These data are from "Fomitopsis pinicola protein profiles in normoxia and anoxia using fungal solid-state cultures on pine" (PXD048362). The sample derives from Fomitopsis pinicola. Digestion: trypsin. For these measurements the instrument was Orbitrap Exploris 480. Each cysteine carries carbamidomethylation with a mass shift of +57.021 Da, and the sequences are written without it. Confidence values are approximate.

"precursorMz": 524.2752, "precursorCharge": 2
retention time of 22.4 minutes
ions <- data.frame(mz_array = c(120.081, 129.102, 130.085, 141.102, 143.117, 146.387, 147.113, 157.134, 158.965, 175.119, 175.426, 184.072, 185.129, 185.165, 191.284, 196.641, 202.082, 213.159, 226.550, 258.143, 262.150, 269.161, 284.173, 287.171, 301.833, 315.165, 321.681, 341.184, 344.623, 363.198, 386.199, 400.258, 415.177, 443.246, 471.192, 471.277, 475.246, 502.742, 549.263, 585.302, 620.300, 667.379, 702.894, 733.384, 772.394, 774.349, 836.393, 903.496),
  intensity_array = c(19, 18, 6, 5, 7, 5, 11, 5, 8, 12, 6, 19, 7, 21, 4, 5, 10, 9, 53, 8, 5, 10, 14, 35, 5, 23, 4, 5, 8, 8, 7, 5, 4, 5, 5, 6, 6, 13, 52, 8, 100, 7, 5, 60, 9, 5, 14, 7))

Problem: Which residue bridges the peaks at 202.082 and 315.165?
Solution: Gap: 113.083 | Match: leucine or isoleucine (L/I) | Residue mass: 113.084

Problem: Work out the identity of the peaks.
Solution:
y1 +R	175.119
y2 +S	262.150
y3 +T	363.198
y5 +GE	549.263
y6 +A	620.300
y7 +I	733.384
y9 +GL	903.496
b3 +GSG	202.082
b4 +L	315.165
y9-H2O++	443.246
b3-H2O	184.072
a4	287.171
internal IA-CO	157.134
internal IA	185.129
internal SGL	258.143

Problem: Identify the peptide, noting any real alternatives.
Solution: {"GSGLIAGETSR": "very strong"}

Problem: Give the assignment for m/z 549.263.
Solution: m/z 549.263 is labelled y5, which refers to the last 5 residues (GETSR), charge 1+.

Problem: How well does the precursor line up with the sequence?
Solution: The m/z calculates to 524.2751, so the error is +0.2 ppm.

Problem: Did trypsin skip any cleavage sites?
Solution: No missed sites.